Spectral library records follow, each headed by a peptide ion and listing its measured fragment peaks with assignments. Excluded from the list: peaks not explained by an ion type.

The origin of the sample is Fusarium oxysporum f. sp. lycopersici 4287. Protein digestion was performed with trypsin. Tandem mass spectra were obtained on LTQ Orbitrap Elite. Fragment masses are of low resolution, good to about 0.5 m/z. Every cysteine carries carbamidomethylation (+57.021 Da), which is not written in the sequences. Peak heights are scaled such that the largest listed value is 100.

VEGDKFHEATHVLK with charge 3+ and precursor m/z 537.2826
129.16 72 y1-H2O+
147.09 46 y1+
201.19 100 a2+
211.16 4 b2-H2O+
229.15 36 b2+
242.20 11 y2-H2O+
260.22 49 y2+
359.26 19 y3+
467.73 12 y8++
496.42 10 y4+
605.71 20 y10++
617.49 24 b11-H2O++
626.64 33 b11++
668.39 20 y6+
691.69 50 y12++
756.29 39 y13++
797.57 15 y7+
798.54 10 y7+ 13C
934.61 26 y8+
1081.66 15 y9+
1082.65 12 y9+ 13C
1114.65 6 b10+
1233.64 5 b11-H2O+
1251.64 6 b11+
1252.51 4 b11+ 13C
Match probability: 0.99

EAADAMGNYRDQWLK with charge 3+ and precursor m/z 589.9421
129.19 58 y1-H2O+
136.11 48 Y immonium
147.17 59 y1+
159.07 79 W immonium
173.02 100 a2+
201.18 29 b2+
260.14 53 y2+
345.30 22 y5++
458.03 40 b5+
656.09 69 y10++
691.47 49 y11++
749.10 59 y12++
784.40 19 y13++
1122.67 26 y8+
1179.70 42 y9+
1180.64 10 y9+ 13C
Match probability: 0.99